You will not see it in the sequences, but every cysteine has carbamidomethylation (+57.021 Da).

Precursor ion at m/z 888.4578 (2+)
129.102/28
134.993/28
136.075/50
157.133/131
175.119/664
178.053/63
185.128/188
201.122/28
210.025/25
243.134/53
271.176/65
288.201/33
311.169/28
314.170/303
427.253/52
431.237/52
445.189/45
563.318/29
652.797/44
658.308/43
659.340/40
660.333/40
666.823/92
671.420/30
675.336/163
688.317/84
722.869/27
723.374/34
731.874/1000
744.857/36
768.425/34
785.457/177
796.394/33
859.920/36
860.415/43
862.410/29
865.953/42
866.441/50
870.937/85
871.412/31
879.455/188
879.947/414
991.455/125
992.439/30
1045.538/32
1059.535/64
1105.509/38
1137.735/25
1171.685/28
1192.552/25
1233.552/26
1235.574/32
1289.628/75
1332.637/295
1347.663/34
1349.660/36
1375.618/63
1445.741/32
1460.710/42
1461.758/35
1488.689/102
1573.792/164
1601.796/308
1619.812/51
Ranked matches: unidentified
Precursor neutral mass: 1774.901 Da

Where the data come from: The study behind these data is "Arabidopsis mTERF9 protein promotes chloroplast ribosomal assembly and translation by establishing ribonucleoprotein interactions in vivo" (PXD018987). The sample was obtained from Arabidopsis thaliana. Digestion of the proteins employed trypsin. MS used: Q Exactive.